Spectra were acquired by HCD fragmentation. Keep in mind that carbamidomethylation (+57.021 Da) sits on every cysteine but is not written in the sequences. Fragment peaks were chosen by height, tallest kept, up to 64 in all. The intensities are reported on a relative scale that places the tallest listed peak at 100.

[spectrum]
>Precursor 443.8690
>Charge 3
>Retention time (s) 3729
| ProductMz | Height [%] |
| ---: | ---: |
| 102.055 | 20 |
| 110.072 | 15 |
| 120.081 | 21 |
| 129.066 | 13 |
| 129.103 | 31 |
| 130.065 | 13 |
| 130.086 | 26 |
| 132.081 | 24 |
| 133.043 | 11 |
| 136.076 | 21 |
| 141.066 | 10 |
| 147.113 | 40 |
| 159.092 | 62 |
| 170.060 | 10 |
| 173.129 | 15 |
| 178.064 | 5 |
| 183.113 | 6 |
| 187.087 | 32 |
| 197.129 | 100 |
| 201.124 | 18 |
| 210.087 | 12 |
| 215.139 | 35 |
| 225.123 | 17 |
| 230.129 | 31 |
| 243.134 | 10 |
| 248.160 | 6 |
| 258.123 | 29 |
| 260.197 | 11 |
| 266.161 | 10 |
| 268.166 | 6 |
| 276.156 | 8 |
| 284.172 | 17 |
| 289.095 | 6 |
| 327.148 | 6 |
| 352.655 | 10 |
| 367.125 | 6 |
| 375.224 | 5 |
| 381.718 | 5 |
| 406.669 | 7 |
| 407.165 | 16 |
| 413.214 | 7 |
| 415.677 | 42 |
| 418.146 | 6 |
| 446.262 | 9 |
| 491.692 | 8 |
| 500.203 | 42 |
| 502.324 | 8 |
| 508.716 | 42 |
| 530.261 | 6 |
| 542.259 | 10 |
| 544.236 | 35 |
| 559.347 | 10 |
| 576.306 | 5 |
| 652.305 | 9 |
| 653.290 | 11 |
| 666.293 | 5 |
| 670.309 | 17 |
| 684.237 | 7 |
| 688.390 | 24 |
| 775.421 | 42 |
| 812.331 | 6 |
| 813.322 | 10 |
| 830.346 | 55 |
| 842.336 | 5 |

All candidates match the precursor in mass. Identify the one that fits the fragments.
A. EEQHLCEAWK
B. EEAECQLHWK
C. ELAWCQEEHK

C: ELAWCQEEHK. b and y ions matched to peaks: 1 for A, 1 for B and 10 for C.

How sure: 99%
Explained peaks: imm. W 159.092, y(6) 830.346, y(7)^2 508.716, y(7)-17^2 500.203, y(6)^2 415.677, y(1) 147.113, a(2) 215.139, y(8)^2 544.236, internal AW-28 230.129, y(1)-18 129.103, internal AW 258.123, y(1)-17 130.086, a(1) 102.055, b(2)-18 225.123, y(5) 670.309, y(2) 284.172, y(6)-17^2 407.165, imm. H 110.072, imm. C(cam) 133.043, y(5)-17 653.290, y(4) 542.259, y(2)-18 266.161, b(2) 243.134, y(6)-17 813.322, y(5)-18 652.305, y(3) 413.214, y(6)-18^2 406.669, internal CQ 289.095, y(5)-17^2 327.148, y(6)-18 812.331